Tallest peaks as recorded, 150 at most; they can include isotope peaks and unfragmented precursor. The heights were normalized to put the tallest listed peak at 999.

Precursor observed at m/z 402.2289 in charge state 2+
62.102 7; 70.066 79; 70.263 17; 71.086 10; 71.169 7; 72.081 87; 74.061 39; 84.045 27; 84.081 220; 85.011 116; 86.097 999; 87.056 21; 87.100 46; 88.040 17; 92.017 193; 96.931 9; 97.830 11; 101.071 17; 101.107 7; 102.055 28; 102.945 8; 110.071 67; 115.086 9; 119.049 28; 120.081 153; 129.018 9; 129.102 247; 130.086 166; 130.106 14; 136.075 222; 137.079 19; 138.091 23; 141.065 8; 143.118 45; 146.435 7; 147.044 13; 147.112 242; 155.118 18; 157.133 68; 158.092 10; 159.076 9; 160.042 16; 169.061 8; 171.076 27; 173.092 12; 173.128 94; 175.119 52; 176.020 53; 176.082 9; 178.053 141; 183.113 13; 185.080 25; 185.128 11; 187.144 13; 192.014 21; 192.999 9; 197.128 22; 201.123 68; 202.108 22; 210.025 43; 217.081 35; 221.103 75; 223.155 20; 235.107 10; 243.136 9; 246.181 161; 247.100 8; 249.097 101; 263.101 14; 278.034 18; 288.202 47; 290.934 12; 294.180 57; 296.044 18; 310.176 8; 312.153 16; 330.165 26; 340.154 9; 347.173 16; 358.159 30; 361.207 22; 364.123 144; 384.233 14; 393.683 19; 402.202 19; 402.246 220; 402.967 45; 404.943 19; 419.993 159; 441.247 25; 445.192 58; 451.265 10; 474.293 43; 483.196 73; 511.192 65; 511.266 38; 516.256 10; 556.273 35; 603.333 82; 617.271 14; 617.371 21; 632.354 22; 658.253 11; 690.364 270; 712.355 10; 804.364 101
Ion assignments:
ion	m/z
y1	147.11
y2	246.18
y3	361.21
y4	474.29
y5	603.33
y6	690.36
b2	201.12
b3	330.17
y1-H2O	129.10
y1-NH3	130.09
b2-H2O	183.11
b3-H2O	312.15
a2	173.13
internal SE	217.08
internal ELD	358.16
internal SELD	445.19
immonium V	72.08
immonium E-H2O	84.05
immonium K-NH3	84.08
immonium L/I	86.10
immonium D	88.04
immonium K	101.11
immonium E	102.06
immonium L/I+i	87.10
y1-H2O+i	130.11
Candidate sequences:
#1 LSELDVK: 95%
Theoretical neutral mass: 802.4436 Da | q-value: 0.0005 | Order not shown by the fragments: none

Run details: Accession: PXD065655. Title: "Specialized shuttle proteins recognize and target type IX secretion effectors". The material is from Flavobacterium johnsoniae. Sample conditions: strain: CJ1827 (streptomycin-resistant derivative of ATCC 17061); material: cell lysate; medium: Casitone Yeast Extract (CYE); extract: anti-GFP co-immunoprecipitation after DSSO cross-linking. The sample was digested using trypsin. The mass spectrometer used for acquisition was Q Exactive Plus. Where isotope peaks gave a fragment's charge, it was converted to its singly charged m/z.